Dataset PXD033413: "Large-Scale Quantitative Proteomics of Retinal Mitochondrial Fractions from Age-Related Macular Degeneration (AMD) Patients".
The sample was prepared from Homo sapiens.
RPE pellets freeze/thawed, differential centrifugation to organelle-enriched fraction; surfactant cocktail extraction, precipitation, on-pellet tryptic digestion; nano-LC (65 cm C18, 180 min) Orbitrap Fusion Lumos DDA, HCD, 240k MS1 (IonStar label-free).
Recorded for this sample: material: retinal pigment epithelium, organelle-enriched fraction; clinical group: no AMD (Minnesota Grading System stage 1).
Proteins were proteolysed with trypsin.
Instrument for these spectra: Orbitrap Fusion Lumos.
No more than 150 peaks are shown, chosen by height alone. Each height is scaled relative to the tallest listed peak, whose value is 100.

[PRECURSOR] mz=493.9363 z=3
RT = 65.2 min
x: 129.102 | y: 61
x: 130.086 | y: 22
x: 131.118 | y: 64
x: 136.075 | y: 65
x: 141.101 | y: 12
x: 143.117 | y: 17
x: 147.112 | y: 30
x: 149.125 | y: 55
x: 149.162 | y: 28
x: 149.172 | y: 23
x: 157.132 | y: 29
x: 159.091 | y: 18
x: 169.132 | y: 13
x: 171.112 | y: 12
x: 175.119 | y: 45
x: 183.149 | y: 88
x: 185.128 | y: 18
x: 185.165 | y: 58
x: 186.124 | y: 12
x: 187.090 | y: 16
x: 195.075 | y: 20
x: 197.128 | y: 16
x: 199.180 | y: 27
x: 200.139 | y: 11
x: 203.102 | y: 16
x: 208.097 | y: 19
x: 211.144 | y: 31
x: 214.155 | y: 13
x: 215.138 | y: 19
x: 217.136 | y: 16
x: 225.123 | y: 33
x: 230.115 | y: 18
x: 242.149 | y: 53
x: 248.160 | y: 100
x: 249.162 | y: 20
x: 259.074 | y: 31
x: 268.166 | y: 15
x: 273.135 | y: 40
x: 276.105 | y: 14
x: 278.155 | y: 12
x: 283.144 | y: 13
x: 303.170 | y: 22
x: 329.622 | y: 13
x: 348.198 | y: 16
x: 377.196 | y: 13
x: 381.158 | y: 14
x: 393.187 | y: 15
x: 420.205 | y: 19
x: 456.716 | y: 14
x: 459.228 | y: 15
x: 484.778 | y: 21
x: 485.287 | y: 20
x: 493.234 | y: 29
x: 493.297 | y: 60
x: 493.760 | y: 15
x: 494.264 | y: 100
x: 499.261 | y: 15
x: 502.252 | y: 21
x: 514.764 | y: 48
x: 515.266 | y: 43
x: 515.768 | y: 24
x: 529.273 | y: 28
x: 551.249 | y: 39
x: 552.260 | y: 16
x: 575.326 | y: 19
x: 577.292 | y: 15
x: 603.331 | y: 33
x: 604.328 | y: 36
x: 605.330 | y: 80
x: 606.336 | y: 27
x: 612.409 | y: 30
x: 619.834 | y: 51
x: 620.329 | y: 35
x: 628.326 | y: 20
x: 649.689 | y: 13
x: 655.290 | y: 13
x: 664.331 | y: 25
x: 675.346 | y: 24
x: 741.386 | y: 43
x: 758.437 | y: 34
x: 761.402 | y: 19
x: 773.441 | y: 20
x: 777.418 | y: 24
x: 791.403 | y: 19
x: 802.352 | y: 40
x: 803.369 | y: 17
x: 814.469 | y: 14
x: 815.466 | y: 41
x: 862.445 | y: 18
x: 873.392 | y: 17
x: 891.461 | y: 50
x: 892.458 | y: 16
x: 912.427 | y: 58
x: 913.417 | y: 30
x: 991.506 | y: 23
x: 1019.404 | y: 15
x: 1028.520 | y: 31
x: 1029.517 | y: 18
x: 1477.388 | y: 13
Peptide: LQPIHNLLMGDTK - 99%
Bond coverage: 9 of 12
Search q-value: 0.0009
Protein: Catechol O-methyltransferase (COMT, P21964)
Residues: 43-55
Species: Homo sapiens
Neutral mass: 1478.787 Da
Stretches of unproven order: L1-Q2, P3-I4, G10-D11
Peaks accounted for: 147.112 is y1 +K | 248.160 is y2 +T | 420.205 is y4 +GD | 551.249 is y5 +M | 664.331 is y6 +L | 777.418 is y7 +L | 891.461 is y8 +N | 1028.520 is y9 +H | 514.764 is y9++ | 619.834 is y11++ +PI | 242.149 is b2 +LQ | 129.102 is y1-H2O | 130.086 is y1-NH3 | 675.346 is y12-NH3++ | 225.123 is b2-NH3 | 214.155 is a2 | 575.326 is internal PIHNL | 249.162 is y2 iso1 | 515.266 is y9++ iso1 | 515.768 is y9++ iso2 | 892.458 is y8 iso1 | 1029.517 is y9 iso1